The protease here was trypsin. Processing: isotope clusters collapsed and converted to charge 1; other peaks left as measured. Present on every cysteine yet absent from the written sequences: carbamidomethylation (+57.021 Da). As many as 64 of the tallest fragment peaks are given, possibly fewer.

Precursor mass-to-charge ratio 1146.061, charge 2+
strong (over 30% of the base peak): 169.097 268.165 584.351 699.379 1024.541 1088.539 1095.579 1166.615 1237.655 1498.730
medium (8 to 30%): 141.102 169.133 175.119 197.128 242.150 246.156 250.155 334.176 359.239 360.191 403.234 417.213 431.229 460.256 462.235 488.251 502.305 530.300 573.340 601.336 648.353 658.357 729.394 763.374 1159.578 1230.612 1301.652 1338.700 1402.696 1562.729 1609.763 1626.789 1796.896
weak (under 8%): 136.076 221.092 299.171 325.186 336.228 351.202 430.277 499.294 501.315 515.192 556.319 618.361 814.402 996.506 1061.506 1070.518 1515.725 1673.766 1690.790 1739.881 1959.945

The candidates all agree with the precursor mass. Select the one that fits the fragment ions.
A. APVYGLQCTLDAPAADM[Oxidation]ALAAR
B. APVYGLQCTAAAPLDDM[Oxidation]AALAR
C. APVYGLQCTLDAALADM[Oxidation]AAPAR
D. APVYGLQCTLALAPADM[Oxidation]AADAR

Answer: B

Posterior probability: 99%
Annotated peaks:
m/z 1024.54: y10-CH4SO
m/z 1088.54: y10
m/z 1095.58: y11-CH4SO
m/z 1166.62: y12-CH4SO
m/z 268.17: b3
m/z 1498.73: y15-CH4SO
m/z 169.10: b2
m/z 584.35: y6-CH4SO
m/z 699.38: y7-CH4SO
m/z 1237.66: y13-CH4SO
m/z 1338.70: y14-CH4SO
m/z 1159.58: y11
m/z 573.34: a6
m/z 1230.61: y12
m/z 1796.90: y18-CH4SO
m/z 1626.79: y16-CH4SO
m/z 175.12: y1
m/z 360.19: int(PVY)
m/z 141.10: a2
m/z 417.21: int(PVYG)
m/z 1562.73: y15
m/z 488.25: b5
m/z 763.37: y7
m/z 601.34: b6
m/z 403.23: a4
m/z 648.35: y6
m/z 1301.65: y13
m/z 530.30: int(PVYGL)
m/z 1402.70: y14
m/z 431.23: b4
m/z 250.16: b3-H2O
m/z 462.24: int(YGLQ)
m/z 658.36: int(PVYGLQ)
m/z 334.18: int(YGL)
m/z 729.39: b7
m/z 246.16: y2
m/z 460.26: a5
m/z 359.24: y3
m/z 430.28: y4
m/z 1690.79: y16
m/z 299.17: int(GLQ)
m/z 814.40: y8-CH4SO
m/z 136.08: imm. Y
m/z 1061.51: b10
m/z 1739.88: y17-CH4SO
m/z 1673.77: y16-NH3
m/z 501.32: y5